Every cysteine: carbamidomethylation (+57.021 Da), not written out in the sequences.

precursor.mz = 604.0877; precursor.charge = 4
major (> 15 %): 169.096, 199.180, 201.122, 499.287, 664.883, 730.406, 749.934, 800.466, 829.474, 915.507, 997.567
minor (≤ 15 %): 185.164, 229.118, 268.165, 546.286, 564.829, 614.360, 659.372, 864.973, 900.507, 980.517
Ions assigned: 564.829 y9²⁺, 614.360 y10²⁺, 664.883 y11²⁺, 749.934 y13²⁺, 800.466 y14²⁺, 864.973 y15²⁺, 915.507 y16²⁺, 199.180 a2
Possible sequences:
1) LIDLETETGLTVAEIKEINRR - highly likely, 90%
Modified residues: none; Molecular formula: C104H181N29O36; Bonds covered: 7 of 20; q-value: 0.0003; Order taken from the database: L1-E5, G9-L10, A13-R21

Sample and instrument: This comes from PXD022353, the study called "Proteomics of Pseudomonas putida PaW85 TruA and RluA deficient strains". The sample material stems from Pseudomonas putida KT2440. Sample conditions: strain: PaW85 (KT2440 isogenic); material: whole cells; genotype: wild type; medium: M9 glucose + casamino acids; time: mid-log phase. Digestion protease: trypsin. Instrument of acquisition: LTQ Orbitrap XL.